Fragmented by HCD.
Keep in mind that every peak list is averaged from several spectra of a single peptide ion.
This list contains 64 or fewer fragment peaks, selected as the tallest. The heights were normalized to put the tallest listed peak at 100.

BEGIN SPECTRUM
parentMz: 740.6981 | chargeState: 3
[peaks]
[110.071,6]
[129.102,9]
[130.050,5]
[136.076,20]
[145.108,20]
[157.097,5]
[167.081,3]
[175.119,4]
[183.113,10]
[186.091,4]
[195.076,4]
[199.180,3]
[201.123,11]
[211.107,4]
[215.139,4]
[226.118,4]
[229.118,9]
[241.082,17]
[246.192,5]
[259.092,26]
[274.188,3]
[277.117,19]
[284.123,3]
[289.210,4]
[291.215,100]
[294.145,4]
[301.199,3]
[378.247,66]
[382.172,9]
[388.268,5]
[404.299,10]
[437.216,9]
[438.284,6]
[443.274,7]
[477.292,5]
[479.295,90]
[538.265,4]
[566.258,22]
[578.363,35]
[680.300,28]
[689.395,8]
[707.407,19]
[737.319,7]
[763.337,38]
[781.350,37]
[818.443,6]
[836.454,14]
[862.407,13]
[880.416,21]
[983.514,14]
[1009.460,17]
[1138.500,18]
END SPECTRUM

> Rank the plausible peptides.
(+144.10)-YEENTVEEVFEEVTSK(+144.10)
Estimated confidence: 99%

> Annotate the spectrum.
[(291.215, "y1"), (378.247, "y2"), (479.295, "y3"), (578.363, "y4"), (707.407, "y5"), (836.454, "y6"), (983.514, "y7"), (437.216, "b2"), (566.258, "b3"), (680.300, "b4"), (781.350, "b5"), (880.416, "b6"), (1009.460, "b7"), (1138.500, "b8"), (274.188, "y1-NH3"), (689.395, "y5-H2O"), (818.443, "y6-H2O"), (763.337, "b5-H2O"), (862.407, "b6-H2O"), (538.265, "a3"), (183.113, "int. TV-H2O"), (201.123, "int. TV"), (211.107, "int. VE-H2O"), (229.118, "int. VE"), (241.082, "int. EE-H2O"), (259.092, "int. EE"), (277.117, "int. FE"), (136.076, "Imm-Y"), (145.108, "whole tag")]

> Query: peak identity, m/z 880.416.
The ion b6 gives the peak at m/z 880.416; it corresponds to the first 6 residues (YEENTV), charge 1+.

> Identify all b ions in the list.
b2, b3, b4, b5, b6, b7 and b8.